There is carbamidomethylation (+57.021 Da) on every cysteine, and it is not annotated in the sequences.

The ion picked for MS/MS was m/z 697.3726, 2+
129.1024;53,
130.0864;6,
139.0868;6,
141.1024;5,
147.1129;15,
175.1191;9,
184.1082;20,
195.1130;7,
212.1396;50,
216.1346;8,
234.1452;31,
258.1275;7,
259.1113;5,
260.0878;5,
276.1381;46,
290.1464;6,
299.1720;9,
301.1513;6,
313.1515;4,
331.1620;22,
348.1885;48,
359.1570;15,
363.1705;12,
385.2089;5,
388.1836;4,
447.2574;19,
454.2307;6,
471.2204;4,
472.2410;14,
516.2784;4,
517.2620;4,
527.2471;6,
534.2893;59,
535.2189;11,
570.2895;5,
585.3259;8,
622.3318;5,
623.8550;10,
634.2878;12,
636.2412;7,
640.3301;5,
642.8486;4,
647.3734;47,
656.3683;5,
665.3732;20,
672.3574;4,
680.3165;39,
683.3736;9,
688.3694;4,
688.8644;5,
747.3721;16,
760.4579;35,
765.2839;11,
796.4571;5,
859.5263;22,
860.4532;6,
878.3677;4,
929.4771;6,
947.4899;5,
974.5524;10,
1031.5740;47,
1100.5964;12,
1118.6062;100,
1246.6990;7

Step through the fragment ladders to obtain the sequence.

The neutral mass calculated from the precursor m/z 697.3726 and charge 2+ is 1392.731 Da.

Here is the y series, read from the C-terminus and starting from water plus a proton (19.018):
y1 147.1129: +128.0951 = K
y2 234.1452: +87.0323 = S
y3 348.1885: +114.0433 = N
y4 447.2574: +99.0689 = V
y5 534.2893: +87.0319 = S
y6 647.3734: +113.0841 = L/I
y7 760.4579: +113.0845 = L/I
y8 859.5263: +99.0684 = V
y9 974.5524: +115.0261 = D
y10 1031.5740: +57.0216 = G
y11 1118.6062: +87.0322 = S
y12 1246.6990: +128.0928 = K
Spacing between the final y ion and MH+: 147.04 = M(+15.99)

With a proton (1.007) as the starting point, the b ladder from the N-terminus reads:
b2 276.1381: +275.1308 = a mass that would fit F + Q, or K + M(+15.99)
b3 363.1705: +87.0324 = S
b5 535.2189: +172.0484 = a mass that would fit D + G
b6 634.2878: +99.0689 = V
b7 747.3721: +113.0843 = L/I
b8 860.4532: +113.0811 = L/I
b9 947.4899: +87.0367 = S

The spectrum is assigned to M(+15.99)KSGDVILSVNSK, calculated mass 1392.728 Da. The mass differences alone cannot distinguish L from I.

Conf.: firm
Peak labels: 129.1024 y1-H2O, 130.0864 y1-NH3, 147.1129 y1, 212.1396 b2-CH4SO, 216.1346 y2-H2O, 234.1452 y2, 258.1275 b2-H2O, 259.1113 b2-NH3, 260.0878 int SGD, 276.1381 b2, 299.1720 b3-CH4SO, 301.1513 int SVN, 331.1620 y3-NH3, 348.1885 y3, 359.1570 int SGDV, 363.1705 b3, 385.2089 int GDVI, 388.1836 int KSGD, 447.2574 y4, 471.2204 b5-CH4SO, 517.2620 y5-NH3, 534.2893 y5, 535.2189 b5, 570.2895 b6-CH4SO, 623.8550 y12^2, 634.2878 b6, 647.3734 y6, 665.3732 parent-CH4SO^2, 683.3736 b7-CH4SO, 688.3694 parent-H2O^2, 688.8644 parent-NH3^2, 747.3721 b7, 760.4579 y7, 796.4571 b8-CH4SO, 859.5263 y8, 860.4532 b8, 929.4771 b9-H2O, 947.4899 b9, 974.5524 y9, 1031.5740 y10, 1100.5964 y11-H2O, 1118.6062 y11, 1246.6990 y12